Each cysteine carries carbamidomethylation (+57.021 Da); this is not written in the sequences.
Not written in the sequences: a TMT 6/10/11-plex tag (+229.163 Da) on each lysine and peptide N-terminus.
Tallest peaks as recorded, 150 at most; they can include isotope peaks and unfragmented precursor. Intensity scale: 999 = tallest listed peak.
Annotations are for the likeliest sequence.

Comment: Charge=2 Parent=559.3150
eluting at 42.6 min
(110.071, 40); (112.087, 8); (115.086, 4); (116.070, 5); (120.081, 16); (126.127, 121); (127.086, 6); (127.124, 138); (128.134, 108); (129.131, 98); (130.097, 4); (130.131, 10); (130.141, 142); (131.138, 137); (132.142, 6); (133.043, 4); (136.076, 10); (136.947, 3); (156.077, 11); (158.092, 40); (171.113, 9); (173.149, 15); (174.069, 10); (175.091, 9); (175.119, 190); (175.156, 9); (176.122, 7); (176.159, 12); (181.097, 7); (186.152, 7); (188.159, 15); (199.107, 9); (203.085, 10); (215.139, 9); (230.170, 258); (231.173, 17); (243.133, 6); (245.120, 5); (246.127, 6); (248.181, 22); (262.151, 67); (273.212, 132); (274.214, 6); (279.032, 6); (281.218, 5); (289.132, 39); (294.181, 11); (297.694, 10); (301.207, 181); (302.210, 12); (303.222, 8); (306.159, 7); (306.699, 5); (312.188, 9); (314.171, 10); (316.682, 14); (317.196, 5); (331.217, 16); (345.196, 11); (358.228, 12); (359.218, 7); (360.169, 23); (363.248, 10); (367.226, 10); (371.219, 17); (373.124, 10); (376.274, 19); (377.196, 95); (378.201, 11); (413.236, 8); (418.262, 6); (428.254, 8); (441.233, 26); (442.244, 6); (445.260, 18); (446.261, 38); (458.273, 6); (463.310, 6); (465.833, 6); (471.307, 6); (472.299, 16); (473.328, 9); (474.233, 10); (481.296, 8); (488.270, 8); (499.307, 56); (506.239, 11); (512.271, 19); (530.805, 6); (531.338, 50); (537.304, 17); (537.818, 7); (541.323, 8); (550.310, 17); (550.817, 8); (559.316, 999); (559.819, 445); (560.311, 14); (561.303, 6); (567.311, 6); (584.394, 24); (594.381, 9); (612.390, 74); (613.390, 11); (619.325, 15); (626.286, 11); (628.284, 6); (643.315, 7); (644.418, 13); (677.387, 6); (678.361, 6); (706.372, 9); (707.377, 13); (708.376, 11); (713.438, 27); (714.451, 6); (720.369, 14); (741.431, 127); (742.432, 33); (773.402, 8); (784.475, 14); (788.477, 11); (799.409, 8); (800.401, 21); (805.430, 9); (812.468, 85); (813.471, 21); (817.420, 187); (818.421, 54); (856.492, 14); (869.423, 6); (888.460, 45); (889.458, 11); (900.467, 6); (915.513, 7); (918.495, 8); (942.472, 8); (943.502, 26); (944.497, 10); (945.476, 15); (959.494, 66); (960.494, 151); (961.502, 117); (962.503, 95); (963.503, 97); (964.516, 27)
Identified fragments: y1 +R = 175.119 | y2 +M = 306.159 | y3 +A = 377.196 | y4 +E = 506.239 | y5 +L = 619.325 | y6 +T = 720.369 | y7 +P = 817.420 | b1 +A = 301.207 | b3 +PT = 499.307 | b4 +L = 612.390 | b5 +E = 741.431 | b6 +A = 812.468 | b7 +M = 943.502 | y1-NH3 = 158.092 | y2-NH3 = 289.132 | y3-NH3 = 360.169 | y7-H2O = 799.409 | y7-NH3 = 800.401 | b3-H2O = 481.296 | b4-H2O = 594.381 | a1 = 273.212 | a3 = 471.307 | a4 = 584.394 | a5 = 713.438 | a6 = 784.475 | a7 = 915.513 | precursor-H2O^2 = 550.310 | precursor^2 = 559.316 | internal-PT-CO = 171.113 | internal-AM-CO = 175.091 | internal-PT-H2O = 181.097 | internal-PT = 199.107 | internal-AM = 203.085 | internal-TL = 215.139 | internal-LE = 243.133 | internal-LEA = 314.171 | internal-PTLE = 441.233 | internal-PTLEA = 512.271 | internal-PTLEAM = 643.315 | imm. R-NH3 = 112.087 | cleaved tag = 230.170 | tag reporter = 126.127 | tag reporter = 127.124 | tag reporter = 128.134 | tag reporter = 129.131 | tag reporter = 130.131 | tag reporter = 130.141 | tag reporter = 131.138 | tag reporter iso1 = 132.142 | y1 iso1 = 176.122 | cleaved tag iso1 = 231.173 | a1 iso1 = 274.214 | b1 iso1 = 302.210 | y3 iso1 = 378.201 | precursor-H2O^2 iso1 = 550.817 | precursor^2 iso1 = 559.819 | b4 iso1 = 613.390 | b5 iso1 = 742.432 | b6 iso1 = 813.471 | y7 iso1 = 818.421 | b7 iso1 = 944.497
ID: APTLEAMR
Conf.: 0.99
Monoisotopic mass: 1116.6164 Da | Protein match: Mitogen-activated protein kinase 3 (Mapk3, Q63844) | Position in protein: 110-117 | Measured neutral mass: 1116.615 Da | Residues the ladder does not order: none

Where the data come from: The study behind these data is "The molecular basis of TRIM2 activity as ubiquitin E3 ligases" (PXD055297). The study's record names Homo sapiens and Mus musculus. Recorded for this sample: method: TMT isobaric labelling, high pH reversed-phase fractionation, nanoLC-MS/MS DDA; fraction: fraction 10. The protease here was trypsin. Dissociation method: HCD.